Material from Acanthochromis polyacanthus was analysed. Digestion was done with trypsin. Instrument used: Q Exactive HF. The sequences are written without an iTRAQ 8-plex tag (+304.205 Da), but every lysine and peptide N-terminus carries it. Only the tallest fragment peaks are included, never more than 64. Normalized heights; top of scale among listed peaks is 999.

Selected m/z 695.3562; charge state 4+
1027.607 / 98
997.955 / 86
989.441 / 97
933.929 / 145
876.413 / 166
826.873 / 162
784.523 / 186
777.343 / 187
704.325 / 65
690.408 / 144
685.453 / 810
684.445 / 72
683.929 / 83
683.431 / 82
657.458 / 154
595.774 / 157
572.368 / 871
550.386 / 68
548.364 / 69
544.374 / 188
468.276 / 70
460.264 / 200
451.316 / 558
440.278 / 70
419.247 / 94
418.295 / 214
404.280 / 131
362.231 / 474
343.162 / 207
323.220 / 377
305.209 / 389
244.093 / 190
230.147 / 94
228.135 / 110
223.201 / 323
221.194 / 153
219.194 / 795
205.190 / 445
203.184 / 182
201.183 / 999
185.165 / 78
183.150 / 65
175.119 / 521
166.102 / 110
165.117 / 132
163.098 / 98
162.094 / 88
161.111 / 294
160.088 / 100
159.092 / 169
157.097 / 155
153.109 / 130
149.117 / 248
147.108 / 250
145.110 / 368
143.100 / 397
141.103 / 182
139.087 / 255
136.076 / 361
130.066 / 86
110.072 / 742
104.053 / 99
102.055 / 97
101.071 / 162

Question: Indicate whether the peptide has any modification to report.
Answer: No, there is none to report.

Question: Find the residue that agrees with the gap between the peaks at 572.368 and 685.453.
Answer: The residue matching the gap of 113.085 is leucine or isoleucine (L/I), residue mass 113.084.

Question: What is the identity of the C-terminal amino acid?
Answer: Residue: arginine (R).

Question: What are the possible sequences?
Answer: GPLLVQDVVFTDEMAHFDRER
Confidence: 0.99
Not ruled out: none in contention

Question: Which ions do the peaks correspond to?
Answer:
101.071  imm. Q
102.055  imm. E
104.053  imm. M
110.072  imm. H
175.119  y_1
343.162  internal-VQD
362.231  b_1
460.264  y_3
544.374  a_3
572.368  b_3
595.774  y_9^2
657.458  a_4
685.453  b_4
777.343  y_12^2
784.523  b_5
826.873  y_13^2
876.413  y_14^2
933.929  y_15^2
989.441  y_16-NH3^2
997.955  y_16^2
1027.607  b_7

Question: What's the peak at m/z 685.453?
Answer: The peak at m/z 685.453 belongs to b_4, i.e. the first 4 residues (GPLL), charge 1+.